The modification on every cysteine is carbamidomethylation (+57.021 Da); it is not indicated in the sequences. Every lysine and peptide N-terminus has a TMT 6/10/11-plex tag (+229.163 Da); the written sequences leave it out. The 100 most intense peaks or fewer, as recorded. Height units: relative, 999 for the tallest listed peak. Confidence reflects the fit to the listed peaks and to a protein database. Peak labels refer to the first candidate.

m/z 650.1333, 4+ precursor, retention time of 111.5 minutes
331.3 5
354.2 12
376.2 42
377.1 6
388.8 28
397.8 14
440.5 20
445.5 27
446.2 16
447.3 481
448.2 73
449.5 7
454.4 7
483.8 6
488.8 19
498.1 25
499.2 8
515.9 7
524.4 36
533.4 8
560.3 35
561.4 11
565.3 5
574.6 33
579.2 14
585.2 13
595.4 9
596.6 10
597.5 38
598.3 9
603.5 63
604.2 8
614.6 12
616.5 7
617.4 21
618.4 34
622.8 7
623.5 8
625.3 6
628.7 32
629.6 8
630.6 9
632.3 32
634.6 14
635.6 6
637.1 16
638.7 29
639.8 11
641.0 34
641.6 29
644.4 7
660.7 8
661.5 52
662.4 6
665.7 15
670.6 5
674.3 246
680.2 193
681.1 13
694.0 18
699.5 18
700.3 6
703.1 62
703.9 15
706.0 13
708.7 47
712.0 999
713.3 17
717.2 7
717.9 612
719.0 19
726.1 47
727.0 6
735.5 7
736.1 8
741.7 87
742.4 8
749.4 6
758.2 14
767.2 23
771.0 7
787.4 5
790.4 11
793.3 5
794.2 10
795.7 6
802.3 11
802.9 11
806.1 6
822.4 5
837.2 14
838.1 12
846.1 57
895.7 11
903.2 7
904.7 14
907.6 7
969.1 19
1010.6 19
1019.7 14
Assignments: [(717.9, "b15³⁺"), (447.3, "y2"), (680.2, "b14³⁺"), (741.7, "b16³⁺"), (703.1, "y8²⁺"), (846.1, "y11²⁺"), (726.1, "b11²⁺"), (376.2, "y1"), (524.4, "b8-H2O²⁺"), (560.3, "y3"), (767.2, "y9²⁺"), (561.4, "y3+i"), (377.1, "y1+i")]
Peptide: HVIQSISAQQEKETIAK (near certain)
Monoisotopic mass: 2596.5157 Da; Error: -4.5 ppm; Intensity explained: 40%; Bond coverage: 7 of 16; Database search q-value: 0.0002

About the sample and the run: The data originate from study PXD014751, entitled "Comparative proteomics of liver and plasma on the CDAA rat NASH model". The biological source of the sample is Rattus norvegicus. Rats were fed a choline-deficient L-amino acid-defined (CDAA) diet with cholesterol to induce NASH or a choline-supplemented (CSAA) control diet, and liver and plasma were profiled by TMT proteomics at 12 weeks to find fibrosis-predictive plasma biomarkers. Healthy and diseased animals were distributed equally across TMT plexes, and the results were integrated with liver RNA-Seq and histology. Proteins were digested with trypsin. Data were collected with CID fragmentation on Orbitrap Fusion Lumos. Fragment m/z values are accurate only to about 0.5.